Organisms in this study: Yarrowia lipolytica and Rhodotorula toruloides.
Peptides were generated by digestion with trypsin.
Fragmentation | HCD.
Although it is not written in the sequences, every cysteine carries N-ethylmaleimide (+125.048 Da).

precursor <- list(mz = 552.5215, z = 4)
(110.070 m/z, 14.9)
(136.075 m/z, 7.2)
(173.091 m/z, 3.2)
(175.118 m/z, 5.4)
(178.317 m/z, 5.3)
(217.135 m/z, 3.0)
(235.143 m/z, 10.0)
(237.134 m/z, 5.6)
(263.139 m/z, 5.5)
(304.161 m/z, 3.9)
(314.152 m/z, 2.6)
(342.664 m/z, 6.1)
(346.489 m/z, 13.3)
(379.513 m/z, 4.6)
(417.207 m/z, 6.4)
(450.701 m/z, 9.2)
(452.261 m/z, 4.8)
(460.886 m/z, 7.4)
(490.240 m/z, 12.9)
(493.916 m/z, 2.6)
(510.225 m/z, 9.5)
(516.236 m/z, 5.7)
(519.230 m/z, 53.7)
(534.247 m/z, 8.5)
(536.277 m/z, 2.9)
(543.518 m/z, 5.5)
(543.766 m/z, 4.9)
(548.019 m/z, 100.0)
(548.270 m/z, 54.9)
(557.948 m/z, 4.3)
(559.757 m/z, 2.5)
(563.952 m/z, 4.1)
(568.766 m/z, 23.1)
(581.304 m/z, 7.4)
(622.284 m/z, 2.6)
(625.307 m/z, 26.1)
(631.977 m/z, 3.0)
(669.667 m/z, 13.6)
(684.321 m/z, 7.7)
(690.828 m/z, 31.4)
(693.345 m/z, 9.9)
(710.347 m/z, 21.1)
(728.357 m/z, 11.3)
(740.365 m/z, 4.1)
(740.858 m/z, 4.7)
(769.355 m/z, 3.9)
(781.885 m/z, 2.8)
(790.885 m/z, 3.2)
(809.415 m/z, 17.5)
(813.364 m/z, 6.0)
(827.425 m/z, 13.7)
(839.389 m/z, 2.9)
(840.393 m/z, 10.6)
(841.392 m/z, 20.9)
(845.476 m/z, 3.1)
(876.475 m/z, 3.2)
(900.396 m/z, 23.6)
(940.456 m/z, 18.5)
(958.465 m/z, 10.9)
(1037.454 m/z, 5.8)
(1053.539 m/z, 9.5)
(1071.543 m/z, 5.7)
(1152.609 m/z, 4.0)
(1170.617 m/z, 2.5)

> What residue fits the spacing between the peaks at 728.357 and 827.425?
A difference of 99.068 is observed; it matches valine (V), residue mass 99.068.

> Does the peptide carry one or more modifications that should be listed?
No, none to report.

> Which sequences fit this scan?
EALREEVMLVHSEGHWER, probability 99%

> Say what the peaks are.
175.118 = y1 | 304.161 = y2 | 490.240 = y3 | 314.152 = y4^2 | 684.321 = y5 | 342.664 = y5^2 | 813.364 = y6 | 900.396 = y7 | 450.701 = y7^2 | 1037.454 = y8 | 519.230 = y8^2 | 346.489 = y8^3 | 568.766 = y9^2 | 379.513 = y9^3 | 625.307 = y10^2 | 417.207 = y10^3 | 690.828 = y11^2 | 460.886 = y11^3 | 740.365 = y12^2 | 631.977 = y15^3 | 669.667 = y16^3 | 693.345 = y17^3 | 728.357 = b6 | 827.425 = b7 | 958.465 = b8 | 1071.543 = b9 | 536.277 = b9^2 | 1170.617 = b10 | 790.885 = b14^2 | 510.225 = y8-H2O^2 | 559.757 = y9-H2O^2 | 452.261 = b4-H2O | 581.304 = b5-H2O | 710.347 = b6-H2O | 809.415 = b7-H2O | 940.456 = b8-H2O | 1053.539 = b9-H2O | 1152.609 = b10-H2O | 781.885 = b14-H2O^2 | 173.091 = a2 | 548.019 = parent-H2O^4 | 548.270 = parent-NH3^4 | 237.134 = int VH | 110.070 = imm H

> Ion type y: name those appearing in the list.
y1, y2, y3, y4, y5, y6, y7, y8, y9, y10, y11, y12, y15, y16 and y17.